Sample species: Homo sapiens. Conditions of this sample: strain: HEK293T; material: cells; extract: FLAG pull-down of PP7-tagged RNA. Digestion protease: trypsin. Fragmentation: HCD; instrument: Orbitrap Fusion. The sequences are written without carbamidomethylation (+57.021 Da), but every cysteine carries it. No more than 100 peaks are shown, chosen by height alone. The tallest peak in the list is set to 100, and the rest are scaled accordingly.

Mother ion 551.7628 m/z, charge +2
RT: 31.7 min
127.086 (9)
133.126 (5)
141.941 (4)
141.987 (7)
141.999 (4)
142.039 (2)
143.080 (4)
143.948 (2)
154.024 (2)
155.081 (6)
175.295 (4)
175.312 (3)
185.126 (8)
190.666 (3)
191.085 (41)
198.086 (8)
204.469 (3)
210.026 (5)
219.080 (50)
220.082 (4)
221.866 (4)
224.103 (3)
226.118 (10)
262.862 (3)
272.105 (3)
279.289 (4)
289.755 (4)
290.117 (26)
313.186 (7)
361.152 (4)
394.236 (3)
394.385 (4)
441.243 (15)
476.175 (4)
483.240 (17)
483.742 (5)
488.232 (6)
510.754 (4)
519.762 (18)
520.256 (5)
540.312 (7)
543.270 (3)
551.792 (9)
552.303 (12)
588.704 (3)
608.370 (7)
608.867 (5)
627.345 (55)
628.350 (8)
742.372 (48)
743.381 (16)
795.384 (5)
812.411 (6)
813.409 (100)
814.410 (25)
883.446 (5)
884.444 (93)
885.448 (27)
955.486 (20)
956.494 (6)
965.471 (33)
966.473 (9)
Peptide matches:
* M[Oxidation]AAADSVQQR[Label:13C(6)15N(4)] (0.99)
Mods: oxidation on M1 and a heavy SILAC label on R10; Monoisotopic mass: 1101.5112 Da; Mass error: -0.2 ppm; Intensity explained: 73%; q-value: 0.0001; From protein: Serine/arginine repetitive matrix protein 1 (SRRM1, Q8IYB3); Position in protein: 473-482; Order not fixed by the main ion series: none
Matched peaks: 143.080 -> internal AA | 155.081 -> b2-CH4SO | 185.126 -> y1 | 191.085 -> a2 | 219.080 -> b2 | 220.082 -> b2 13C | 226.118 -> b3-CH4SO | 272.105 -> b3-H2O | 290.117 -> b3 | 313.186 -> y2 | 361.152 -> b4 | 441.243 -> y3 | 476.175 -> b5 | 519.762 -> p-CH4SO²⁺ | 540.312 -> y4 | 627.345 -> y5 | 628.350 -> y5 13C | 742.372 -> y6 | 743.381 -> y6 13C | 813.409 -> y7 | 814.410 -> y7 13C | 884.444 -> y8 | 885.448 -> y8 13C | 955.486 -> y9 | 956.494 -> y9 13C